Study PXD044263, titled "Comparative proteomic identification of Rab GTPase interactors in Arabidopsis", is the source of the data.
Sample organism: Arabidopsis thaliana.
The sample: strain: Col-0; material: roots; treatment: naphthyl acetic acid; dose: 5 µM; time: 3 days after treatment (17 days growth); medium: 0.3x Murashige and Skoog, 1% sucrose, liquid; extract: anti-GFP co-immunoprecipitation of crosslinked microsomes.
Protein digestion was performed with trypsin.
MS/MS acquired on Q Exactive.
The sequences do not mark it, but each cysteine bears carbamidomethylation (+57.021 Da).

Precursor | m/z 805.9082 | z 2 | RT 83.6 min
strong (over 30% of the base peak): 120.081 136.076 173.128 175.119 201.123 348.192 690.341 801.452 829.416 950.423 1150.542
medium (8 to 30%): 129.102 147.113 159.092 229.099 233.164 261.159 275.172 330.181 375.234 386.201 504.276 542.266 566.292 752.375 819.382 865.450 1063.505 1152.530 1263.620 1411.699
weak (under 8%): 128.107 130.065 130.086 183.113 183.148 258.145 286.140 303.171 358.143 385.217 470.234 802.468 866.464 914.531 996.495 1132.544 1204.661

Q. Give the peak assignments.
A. 175.12: y1, 375.23: y3, 504.28: y4, 690.34: y6, 819.38: y7, 950.42: y8, 1063.51: y9, 1150.54: y10, 1263.62: y11, 201.12: b2, 348.19: b3, 183.11: b2-H2O, 330.18: b3-H2O, 173.13: a2, 233.16: int(IF-CO), 261.16: int(IF), 120.08: F immonium

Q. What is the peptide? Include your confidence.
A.
1. SIFLSIMEGEESLR: confident